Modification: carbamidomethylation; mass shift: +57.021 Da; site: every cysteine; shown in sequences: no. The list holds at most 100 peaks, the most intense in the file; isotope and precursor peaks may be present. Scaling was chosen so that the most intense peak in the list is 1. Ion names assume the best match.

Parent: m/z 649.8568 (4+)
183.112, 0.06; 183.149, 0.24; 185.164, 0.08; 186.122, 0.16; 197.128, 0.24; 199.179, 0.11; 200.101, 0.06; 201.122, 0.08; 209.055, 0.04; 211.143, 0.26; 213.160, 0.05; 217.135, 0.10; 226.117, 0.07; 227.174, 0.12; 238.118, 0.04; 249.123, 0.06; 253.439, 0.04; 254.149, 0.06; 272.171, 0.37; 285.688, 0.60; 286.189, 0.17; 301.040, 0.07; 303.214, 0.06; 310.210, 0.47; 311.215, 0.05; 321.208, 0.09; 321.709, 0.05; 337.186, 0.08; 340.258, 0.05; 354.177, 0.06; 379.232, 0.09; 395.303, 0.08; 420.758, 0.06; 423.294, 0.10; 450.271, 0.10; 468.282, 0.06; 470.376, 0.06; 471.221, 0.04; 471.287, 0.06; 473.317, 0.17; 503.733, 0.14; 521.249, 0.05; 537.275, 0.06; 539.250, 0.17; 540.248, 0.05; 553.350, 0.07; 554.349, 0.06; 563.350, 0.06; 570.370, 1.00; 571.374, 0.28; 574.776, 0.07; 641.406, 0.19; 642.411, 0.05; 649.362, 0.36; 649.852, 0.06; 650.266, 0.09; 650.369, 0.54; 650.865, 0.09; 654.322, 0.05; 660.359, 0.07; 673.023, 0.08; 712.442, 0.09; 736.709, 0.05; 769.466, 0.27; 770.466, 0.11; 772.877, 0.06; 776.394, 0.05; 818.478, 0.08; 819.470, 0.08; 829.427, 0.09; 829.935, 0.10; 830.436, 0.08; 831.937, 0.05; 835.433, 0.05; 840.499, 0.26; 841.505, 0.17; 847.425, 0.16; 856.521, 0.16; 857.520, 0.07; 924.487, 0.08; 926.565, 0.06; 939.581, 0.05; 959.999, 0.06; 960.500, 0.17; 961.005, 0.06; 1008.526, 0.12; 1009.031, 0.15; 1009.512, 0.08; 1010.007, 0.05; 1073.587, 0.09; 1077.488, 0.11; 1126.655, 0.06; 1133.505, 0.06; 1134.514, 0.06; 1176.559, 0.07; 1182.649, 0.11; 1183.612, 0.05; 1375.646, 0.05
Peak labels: 303.21 is y2, 473.32 is y4, 570.37 is y5, 285.69 is y5++, 641.41 is y6, 321.21 is y6++, 712.44 is y7, 769.47 is y8, 840.50 is y9, 420.76 is y9++, 939.58 is y10, 1182.65 is y13, 660.36 is y14++, 831.94 is y17++, 924.49 is y19++, 960.00 is y20++, 1008.53 is y21++, 211.14 is b2, 310.21 is b3, 423.29 is b4, 829.43 is b17++, 553.35 is y5-NH3, 563.35 is b6-H2O, 183.15 is a2, 183.11 is LS-H2O internal, 185.16 is VL-CO internal, 197.13 is PV internal, 200.10 is AGA internal, 201.12 is LS internal, 213.16 is VL internal, 226.12 is PAG internal, 354.18 is PAGQ internal, 468.28 is PVLSA internal, 286.19 is y5++ isotope, 311.22 is b3 isotope, 321.71 is y6++ isotope, 571.37 is y5 isotope, 642.41 is y6 isotope, 770.47 is y8 isotope, 829.94 is b17++ isotope, 830.44 is b17++ 2nd isotope, 841.51 is y9 isotope, 1009.03 is y21++ isotope
Best hit: LPVLSAPAGQTELHGDAVAGAAPGLKR (near certain, 99%)
Modifications: none
Monoisotopic mass: 2595.4133 Da
Error: -5.8 ppm
Matched intensity: 55%
Bonds covered: 17 of 26
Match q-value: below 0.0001
Taxon: Nitrospira moscoviensis

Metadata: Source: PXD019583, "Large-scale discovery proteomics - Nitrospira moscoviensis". This sample is of Nitrospira moscoviensis origin. The sample: run type: fraction series; strain: M-1; genome: NZ_CP011801.1; material: cells; medium: NOB mineral salts medium with nitrite; setting: membrane bioreactor, steady state; extract: soluble protein fraction, high pH reversed-phase fractionated; fraction: high pH fraction 6. Digest: trypsin. Which instrument? Q Exactive.